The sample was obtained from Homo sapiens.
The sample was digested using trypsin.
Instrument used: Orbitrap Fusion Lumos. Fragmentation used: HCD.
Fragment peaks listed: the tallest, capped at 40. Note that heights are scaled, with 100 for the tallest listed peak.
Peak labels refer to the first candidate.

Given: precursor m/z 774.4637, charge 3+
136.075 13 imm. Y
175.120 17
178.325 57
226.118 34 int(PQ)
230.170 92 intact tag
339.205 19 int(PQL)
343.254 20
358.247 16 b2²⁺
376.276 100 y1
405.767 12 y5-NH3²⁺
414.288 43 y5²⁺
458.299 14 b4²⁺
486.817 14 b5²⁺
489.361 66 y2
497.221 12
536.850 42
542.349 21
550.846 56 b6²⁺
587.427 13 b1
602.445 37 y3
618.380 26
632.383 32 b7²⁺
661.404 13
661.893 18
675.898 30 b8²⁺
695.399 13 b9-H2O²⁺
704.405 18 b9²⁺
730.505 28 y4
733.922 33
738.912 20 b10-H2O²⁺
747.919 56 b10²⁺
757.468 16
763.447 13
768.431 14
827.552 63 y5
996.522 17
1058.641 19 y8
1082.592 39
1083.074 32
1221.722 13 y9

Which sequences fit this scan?
[TMT6plex]-K[TMT6plex]QISGQYSGSPQLLK[TMT6plex] [firm]

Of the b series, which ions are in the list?
b1, b2, b4, b5, b6, b7, b8, b9 and b10.